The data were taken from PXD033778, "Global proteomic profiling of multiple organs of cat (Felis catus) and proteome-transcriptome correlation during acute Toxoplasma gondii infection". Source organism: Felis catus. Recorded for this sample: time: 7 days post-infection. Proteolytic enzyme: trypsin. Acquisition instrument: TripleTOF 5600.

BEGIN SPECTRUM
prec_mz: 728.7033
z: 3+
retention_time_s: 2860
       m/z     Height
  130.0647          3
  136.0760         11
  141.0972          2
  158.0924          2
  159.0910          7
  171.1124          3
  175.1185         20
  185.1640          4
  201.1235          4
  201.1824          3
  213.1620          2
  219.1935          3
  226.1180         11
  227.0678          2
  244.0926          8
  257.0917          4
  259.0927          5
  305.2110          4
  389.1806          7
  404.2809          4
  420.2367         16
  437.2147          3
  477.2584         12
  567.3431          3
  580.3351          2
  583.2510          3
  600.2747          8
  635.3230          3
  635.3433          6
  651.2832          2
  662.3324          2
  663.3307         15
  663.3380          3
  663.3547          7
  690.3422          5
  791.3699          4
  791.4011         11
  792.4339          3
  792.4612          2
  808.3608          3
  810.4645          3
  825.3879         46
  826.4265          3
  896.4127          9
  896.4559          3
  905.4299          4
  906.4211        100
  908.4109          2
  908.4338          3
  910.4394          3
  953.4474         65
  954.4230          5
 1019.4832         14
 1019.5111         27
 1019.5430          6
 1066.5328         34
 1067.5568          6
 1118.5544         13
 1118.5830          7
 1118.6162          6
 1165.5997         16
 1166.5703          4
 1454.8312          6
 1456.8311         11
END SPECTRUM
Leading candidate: [iTRAQ8plex]-DGWQDIVIGAPQYFDR
Confidence in the match: 0.99
Next best: nothing close
Modifications: an iTRAQ 8-plex tag on the N-terminus; Calculated mass: 2183.0954 Da; Precursor error: -3.4 ppm; Intensity explained: 71%; Bonds covered: 13 of 15; Source protein: Integrin subunit alpha 6 (ITGA6, A0ABI7ZUC6); Residues: 367-382; Species: Felis catus; Precursor neutral mass: 2183.088 Da; Residues the ladder does not order: P11-Q12, F14-D15
Interpreted peaks:
mz,ion
136.08,immonium Y
158.09,y1-NH3
159.09,immonium W
171.11,internal IG
175.12,y1
226.12,internal PQ
244.09,internal QD
305.21,whole tag
389.18,internal PQY
420.24,b1
437.21,y3
477.26,b2
583.25,y4-NH3
600.27,y4
635.34,a3
663.34,b3
791.40,b4
808.36,y6-NH3
825.39,y6
896.41,y7
906.42,b5
953.45,y8
1019.51,b6
1066.53,y9
1118.58,b7
1165.60,y10